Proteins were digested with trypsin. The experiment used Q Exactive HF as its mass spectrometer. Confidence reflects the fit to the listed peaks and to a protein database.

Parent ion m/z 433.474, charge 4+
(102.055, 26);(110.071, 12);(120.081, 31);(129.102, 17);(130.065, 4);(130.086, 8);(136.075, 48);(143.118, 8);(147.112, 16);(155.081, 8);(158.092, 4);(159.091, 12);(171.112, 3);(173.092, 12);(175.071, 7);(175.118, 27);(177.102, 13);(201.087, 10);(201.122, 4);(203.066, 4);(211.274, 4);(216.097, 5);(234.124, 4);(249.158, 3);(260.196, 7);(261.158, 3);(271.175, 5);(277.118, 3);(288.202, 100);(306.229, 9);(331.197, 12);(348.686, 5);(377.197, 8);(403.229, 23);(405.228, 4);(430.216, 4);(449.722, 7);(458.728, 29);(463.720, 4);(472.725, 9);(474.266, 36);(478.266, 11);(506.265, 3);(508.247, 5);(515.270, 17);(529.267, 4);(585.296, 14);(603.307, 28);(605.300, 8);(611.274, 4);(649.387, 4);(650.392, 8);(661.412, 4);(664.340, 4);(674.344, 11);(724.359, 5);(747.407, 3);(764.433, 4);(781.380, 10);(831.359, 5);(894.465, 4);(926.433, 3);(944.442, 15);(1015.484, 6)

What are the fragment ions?
175.118 y1 +R; 288.202 y2 +L; 403.229 y3 +D; 474.266 y4 +A; 603.307 y5 +E; 674.344 y6 +A; 611.274 b5; 724.359 b6 +I; 944.442 b8 +YG; 472.725 b8^2; 529.267 b9^2 +I; 158.092 y1-NH3; 271.175 y2-NH3; 585.296 y5-H2O; 926.433 b8-H2O; 463.720 b8-H2O^2; 143.118 int. GI-CO; 171.112 int. GI; 173.092 int. AE-CO; 201.087 int. AE; 102.055 immonium E; 110.071 immonium H; 136.075 immonium Y

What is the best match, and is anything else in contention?
HTKDEIYGIAEADLR
Reliability: 0.99

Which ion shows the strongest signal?
m/z 288.202 = y2; the last 2 residues (LR), charge 1+.

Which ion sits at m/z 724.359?
m/z: 724.359 | Ion: b6 | Description: the first 6 residues (HTKDEI), charge 1+